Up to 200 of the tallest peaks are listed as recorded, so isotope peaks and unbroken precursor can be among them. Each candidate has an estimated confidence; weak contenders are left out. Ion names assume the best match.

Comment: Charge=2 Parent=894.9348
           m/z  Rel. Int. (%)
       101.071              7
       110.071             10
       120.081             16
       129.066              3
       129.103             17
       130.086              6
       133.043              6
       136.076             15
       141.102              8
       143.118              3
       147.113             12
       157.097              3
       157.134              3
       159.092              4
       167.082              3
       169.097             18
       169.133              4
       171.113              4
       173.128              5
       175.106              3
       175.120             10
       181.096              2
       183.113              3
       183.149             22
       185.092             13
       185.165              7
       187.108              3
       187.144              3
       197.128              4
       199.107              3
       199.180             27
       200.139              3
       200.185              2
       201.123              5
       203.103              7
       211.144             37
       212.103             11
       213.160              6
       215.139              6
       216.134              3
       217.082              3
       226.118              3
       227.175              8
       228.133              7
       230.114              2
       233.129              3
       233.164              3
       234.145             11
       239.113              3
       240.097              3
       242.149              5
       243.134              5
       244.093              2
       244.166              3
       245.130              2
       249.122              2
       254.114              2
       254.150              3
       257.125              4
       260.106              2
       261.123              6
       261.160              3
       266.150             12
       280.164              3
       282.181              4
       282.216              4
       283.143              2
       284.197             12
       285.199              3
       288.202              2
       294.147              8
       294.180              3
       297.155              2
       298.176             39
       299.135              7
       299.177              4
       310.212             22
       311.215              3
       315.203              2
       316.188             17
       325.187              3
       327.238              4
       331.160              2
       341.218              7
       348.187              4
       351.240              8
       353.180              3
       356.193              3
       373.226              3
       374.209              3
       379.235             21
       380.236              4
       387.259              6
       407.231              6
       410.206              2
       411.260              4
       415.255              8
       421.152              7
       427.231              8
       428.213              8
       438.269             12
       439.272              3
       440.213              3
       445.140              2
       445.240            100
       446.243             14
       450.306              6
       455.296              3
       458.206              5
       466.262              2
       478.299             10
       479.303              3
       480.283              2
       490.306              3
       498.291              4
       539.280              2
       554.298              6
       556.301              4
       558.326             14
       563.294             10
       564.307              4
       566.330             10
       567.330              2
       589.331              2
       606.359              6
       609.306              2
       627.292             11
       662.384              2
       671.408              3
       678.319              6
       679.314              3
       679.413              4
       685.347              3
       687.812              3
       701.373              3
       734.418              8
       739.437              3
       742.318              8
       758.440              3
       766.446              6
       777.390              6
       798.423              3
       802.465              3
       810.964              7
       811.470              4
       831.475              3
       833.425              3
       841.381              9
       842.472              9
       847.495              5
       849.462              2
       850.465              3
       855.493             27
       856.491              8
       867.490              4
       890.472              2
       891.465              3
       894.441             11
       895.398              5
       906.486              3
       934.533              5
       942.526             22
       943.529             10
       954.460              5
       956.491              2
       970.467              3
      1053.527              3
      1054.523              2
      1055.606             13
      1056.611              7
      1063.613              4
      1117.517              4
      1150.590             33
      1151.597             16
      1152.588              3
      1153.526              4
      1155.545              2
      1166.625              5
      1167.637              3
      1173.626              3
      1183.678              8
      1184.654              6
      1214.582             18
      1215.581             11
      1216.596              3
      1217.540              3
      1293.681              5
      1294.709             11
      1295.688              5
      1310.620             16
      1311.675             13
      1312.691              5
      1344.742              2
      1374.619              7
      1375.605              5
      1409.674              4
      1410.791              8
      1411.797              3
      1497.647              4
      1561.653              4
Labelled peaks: 120.081: immonium F | 133.043: immonium C(cam) | 136.076: immonium Y | 175.106: a2 | 175.120: y1 | 185.092: b2-H2O | 203.103: b2 | 298.176: b3-H2O | 299.177: b3-H2O M+1 | 316.188: b3 | 387.259: a4 | 415.255: b4 | 563.294: y5-CH4SO | 627.292: y5 | 678.319: y6-CH4SO | 687.812: y11^2 | 742.318: y6 | 777.390: y7-CH4SO | 841.381: y7 | 890.472: y8-CH4SO | 954.460: y8 | 1117.517: y9 | 1150.590: y10-CH4SO | 1151.597: y10-CH4SO M+1 | 1214.582: y10 | 1215.581: y10 M+1 | 1310.620: y11-CH4SO | 1374.619: y11
Match: TTLVC(+57.02)PYLVDTGM(+15.99)FR 99%
PTMs: carbamidomethylation on C5 and oxidation on M13
Molecular formula: C79H125N19O24S2
Calculated mass: 1787.8586 Da
Precursor error: -2.0 ppm
Bond coverage: 10 of 14
Source protein: Retinol dehydrogenase 10 (RDH10, Q8IZV5)
Position in protein: 238-252
Order not fixed by the main ion series: T11-F14

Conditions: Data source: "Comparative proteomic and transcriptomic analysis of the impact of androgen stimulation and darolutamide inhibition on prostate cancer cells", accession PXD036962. Sample origin: Homo sapiens. Proteins were cut into peptides with trypsin. Acquisition: HCD on Q Exactive Plus.